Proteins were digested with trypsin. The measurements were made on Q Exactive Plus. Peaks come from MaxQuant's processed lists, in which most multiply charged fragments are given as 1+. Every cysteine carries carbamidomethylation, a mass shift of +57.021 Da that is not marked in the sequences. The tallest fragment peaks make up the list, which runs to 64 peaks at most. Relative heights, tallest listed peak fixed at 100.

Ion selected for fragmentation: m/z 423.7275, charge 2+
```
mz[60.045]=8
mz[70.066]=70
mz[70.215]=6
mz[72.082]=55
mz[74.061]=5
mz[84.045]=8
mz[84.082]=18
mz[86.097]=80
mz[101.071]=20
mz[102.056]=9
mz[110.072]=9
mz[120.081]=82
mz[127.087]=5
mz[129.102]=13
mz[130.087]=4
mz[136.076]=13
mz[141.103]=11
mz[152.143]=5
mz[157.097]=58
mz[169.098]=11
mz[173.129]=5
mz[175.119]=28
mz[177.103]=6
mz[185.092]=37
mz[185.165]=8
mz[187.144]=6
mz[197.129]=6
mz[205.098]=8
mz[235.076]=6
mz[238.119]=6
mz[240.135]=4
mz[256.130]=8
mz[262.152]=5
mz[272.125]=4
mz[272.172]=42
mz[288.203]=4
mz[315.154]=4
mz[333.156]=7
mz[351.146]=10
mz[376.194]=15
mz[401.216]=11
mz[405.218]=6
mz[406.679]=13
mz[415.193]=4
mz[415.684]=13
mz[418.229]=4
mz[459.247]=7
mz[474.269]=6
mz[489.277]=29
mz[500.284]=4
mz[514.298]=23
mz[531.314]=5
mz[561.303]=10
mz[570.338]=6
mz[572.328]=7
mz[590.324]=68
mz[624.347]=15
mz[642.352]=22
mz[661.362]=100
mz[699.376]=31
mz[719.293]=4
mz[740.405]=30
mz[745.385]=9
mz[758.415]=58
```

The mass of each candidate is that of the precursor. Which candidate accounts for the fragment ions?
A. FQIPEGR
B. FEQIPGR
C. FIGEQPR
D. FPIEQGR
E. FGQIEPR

Option E.

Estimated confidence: confident, 99%
Peaks accounted for: 120.081 (imm. F), 86.097 (imm. L/I), 70.066 (imm. P), 272.172 (y(2)), 699.376 (y(6)), 175.119 (y(1)), 514.298 (y(4)), 642.352 (y(5)), 101.071 (imm. Q), 624.347 (y(5)-H2O), 401.216 (y(3)), 102.056 (imm. E), 205.098 (b(2)), 84.045 (imm. E-H2O), 333.156 (b(3)), 177.103 (a(2))